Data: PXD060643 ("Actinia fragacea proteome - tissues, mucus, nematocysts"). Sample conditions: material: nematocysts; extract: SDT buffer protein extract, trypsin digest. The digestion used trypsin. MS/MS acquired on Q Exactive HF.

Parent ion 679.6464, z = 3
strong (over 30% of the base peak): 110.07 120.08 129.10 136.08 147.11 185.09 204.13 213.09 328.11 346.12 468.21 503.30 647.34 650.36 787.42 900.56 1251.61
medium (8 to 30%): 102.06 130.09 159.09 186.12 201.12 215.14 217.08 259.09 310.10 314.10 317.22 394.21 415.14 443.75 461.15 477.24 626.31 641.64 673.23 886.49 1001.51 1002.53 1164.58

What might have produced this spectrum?
DPDSEELSYDVHFWIGK
Match confidence: almost certain, 98%

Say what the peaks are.
- immonium E, 102.06
- immonium H, 110.07
- immonium F, 120.08
- y1-H2O, 129.10
- y1-NH3, 130.09
- immonium Y, 136.08
- y1, 147.11
- immonium W, 159.09
- a2, 185.09
- y2-H2O, 186.12
- internal LS, 201.12
- y2, 204.13
- b2, 213.09
- internal SE, 217.08
- internal EE, 259.09
- b3-H2O, 310.10
- y3, 317.22
- b3, 328.11
- internal SEE, 346.12
- y6 2+, 394.21
- b4, 415.14
- y7 2+, 443.75
- internal DSEE, 461.15
- y4, 503.30
- y10 2+, 626.31
- y5, 650.36
- b6, 673.23
- y6, 787.42
- y7, 886.49
- y8, 1001.51
- y9, 1164.58
- y10, 1251.61